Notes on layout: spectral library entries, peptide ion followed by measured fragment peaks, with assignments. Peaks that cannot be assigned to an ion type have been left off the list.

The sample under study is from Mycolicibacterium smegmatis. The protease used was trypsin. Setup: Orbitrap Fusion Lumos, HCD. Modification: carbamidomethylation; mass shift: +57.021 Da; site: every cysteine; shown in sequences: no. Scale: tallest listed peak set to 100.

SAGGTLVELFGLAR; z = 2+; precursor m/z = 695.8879
Mz 131.081 Int 17 (a2)
Mz 159.076 Int 12 (b2)
Mz 175.118 Int 10 (y1)
Mz 216.096 Int 13 (b3)
Mz 356.155 Int 32 (b5-H2O)
Mz 416.259 Int 21 (y4)
Mz 469.238 Int 25 (b6-H2O)
Mz 563.328 Int 25 (y5)
Mz 676.411 Int 32 (y6)
Mz 805.453 Int 100 (y7)
Mz 904.520 Int 80 (y8)
Mz 1017.602 Int 41 (y9)
Assignment confidence: secure, 99%